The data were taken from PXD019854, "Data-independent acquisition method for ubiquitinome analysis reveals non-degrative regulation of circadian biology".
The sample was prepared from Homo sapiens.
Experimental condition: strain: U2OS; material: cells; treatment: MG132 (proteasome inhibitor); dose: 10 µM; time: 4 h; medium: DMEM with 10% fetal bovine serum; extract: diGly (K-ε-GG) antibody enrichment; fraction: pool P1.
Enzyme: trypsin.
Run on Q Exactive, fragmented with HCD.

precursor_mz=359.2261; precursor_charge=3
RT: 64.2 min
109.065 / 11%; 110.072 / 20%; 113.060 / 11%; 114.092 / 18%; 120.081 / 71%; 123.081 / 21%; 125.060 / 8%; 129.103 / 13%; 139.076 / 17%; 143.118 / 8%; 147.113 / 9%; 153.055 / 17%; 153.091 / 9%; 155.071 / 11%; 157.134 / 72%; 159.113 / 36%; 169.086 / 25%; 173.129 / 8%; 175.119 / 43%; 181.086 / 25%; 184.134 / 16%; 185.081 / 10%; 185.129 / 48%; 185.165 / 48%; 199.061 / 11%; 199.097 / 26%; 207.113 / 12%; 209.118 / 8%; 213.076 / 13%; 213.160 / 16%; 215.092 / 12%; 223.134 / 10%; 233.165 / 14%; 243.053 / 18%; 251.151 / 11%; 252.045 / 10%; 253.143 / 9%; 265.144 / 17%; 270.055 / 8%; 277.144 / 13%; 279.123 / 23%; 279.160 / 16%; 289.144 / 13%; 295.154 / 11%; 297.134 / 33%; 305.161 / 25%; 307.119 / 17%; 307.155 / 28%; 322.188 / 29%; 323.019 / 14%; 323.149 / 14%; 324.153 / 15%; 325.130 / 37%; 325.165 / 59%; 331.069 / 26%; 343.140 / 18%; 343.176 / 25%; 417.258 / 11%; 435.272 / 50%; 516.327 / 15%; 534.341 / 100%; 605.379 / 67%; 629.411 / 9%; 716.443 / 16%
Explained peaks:
120.081,F immonium
175.119,y1+
185.165,a2+
213.160,b2+
417.258,y2+
516.327,y3+
629.411,y4+
716.443,y5+
Proposed sequence: VLFSLVK[GG]R
Estimated confidence: 99%
Modified residues: a diglycine remnant of ubiquitin on K7 | Elemental formula: C50H86N14O12 | Explained intensity: 16% | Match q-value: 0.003 | Neutral mass: 1074.656 Da